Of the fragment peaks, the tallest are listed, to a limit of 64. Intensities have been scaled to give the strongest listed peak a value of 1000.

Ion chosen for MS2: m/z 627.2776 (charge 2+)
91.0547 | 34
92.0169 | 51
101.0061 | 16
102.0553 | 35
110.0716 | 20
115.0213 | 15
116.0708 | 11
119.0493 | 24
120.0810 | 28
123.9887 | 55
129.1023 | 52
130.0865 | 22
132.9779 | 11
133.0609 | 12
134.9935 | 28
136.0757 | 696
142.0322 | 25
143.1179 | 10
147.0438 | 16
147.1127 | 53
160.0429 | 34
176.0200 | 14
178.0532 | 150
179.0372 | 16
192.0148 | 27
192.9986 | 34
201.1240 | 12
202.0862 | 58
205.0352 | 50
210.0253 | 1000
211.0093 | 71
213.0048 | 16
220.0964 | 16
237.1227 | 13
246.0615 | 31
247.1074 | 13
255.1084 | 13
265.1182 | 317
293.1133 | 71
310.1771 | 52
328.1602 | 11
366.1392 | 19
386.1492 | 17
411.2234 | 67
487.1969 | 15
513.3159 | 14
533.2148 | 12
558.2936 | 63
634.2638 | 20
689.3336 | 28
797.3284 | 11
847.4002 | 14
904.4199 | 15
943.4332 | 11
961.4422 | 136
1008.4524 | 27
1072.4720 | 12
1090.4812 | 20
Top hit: YEGGGTMFTYK, probability 99%
PTMs: none
Molecular formula: C57H80N12O18S
Calculated mass: 1252.5434 Da
Mass error: -2.2 ppm
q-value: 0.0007
Organism: Homo sapiens
Precursor neutral mass: 1252.541 Da
Ion assignments: y1 147.11, y2 310.18, y3 411.22, y4 558.29, y5 689.33, y7 847.40, y8 904.42, y9 961.44, y10 1090.48, b2 293.11, y1-18 129.10, y1-17 130.09, y9-18 943.43, y10-18 1072.47, a2 265.12, E immonium 102.06, F immonium 120.08, Y immonium 136.08

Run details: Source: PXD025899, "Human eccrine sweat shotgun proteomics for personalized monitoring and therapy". Sampled organism(s): Homo sapiens. Digestion protease: trypsin. Spectra were acquired on Q Exactive Plus. Fragment peaks have been charge-reduced to 1+ wherever their charge could be determined.